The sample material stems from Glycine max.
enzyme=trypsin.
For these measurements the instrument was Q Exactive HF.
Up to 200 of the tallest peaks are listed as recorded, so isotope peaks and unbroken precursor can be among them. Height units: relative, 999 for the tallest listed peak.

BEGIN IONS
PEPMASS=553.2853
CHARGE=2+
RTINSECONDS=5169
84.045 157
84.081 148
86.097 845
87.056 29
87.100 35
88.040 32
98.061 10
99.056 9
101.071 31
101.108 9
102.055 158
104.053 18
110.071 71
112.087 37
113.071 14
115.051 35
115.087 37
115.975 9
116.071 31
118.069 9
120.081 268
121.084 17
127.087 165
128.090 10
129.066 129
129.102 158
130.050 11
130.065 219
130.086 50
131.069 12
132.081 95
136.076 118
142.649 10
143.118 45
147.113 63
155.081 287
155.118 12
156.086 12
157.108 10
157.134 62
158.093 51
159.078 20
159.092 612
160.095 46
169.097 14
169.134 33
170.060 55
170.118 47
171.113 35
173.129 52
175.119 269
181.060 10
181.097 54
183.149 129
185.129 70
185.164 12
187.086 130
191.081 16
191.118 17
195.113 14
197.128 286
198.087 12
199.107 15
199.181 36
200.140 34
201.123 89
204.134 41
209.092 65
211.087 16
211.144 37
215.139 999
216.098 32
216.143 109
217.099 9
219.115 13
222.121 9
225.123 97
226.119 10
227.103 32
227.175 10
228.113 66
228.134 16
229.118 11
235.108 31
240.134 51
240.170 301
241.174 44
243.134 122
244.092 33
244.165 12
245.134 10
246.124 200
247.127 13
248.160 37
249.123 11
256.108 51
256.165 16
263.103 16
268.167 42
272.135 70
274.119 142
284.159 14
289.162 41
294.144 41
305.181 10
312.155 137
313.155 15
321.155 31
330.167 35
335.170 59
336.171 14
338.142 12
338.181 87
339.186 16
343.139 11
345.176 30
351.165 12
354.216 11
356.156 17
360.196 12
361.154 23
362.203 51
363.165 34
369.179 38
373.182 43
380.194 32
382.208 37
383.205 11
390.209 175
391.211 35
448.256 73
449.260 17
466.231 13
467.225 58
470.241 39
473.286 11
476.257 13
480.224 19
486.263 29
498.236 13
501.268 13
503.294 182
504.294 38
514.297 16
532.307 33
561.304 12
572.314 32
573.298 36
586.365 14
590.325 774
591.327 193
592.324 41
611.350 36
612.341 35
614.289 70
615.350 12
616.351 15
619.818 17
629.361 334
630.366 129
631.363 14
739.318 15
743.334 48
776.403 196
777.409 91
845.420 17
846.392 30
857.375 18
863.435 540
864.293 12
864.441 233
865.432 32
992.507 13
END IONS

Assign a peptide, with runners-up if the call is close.
EISWSLTNR 99%

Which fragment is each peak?
84.045 [imm E-H2O], 86.097 [imm L/I], 87.056 [imm N], 87.100 [imm L/I iso1], 102.055 [a1], 112.087 [imm R-NH3], 157.108 [y1-H2O], 158.093 [y1-NH3], 159.092 [imm W], 160.095 [imm W iso1], 173.129 [int. IS-CO], 175.119 [y1], 198.087 [int. TN-H2O], 201.123 [int. IS], 215.139 [a2], 216.098 [int. TN], 216.143 [a2 iso1], 217.099 [int. TN iso1], 225.123 [b2-H2O], 243.134 [b2], 246.124 [int. SW-CO], 247.127 [int. SW-CO iso1], 256.108 [int. SW-H2O], 272.135 [y2-NH3], 274.119 [int. SW], 289.162 [y2], 312.155 [b3-H2O], 330.167 [b3], 373.182 [y3-NH3], 380.194 [y6-NH3 2+], 390.209 [y3], 391.211 [y3 iso1], 486.263 [y4-NH3], 498.236 [b4-H2O], 503.294 [y4], 504.294 [y4 iso1], 572.314 [y5-H2O], 573.298 [y5-NH3], 590.325 [y5], 591.327 [y5 iso1], 776.403 [y6], 777.409 [y6 iso1], 845.420 [y7-H2O], 863.435 [y7], 864.441 [y7 iso1]

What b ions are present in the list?
b2 and b3.

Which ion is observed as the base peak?
m/z 215.139 is a2: the first 2 residues (EI), charge 1+, minus CO.

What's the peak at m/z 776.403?
mz=776.403; ion=y6; description=the last 6 residues (WSLTNR), charge 1+

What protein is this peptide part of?
1,4-alpha-glucan-branching enzyme 1, chloroplastic/amyloplastic (LOC100792499, K7KHN1), residues 524 to 532 (shared; other genes: 2).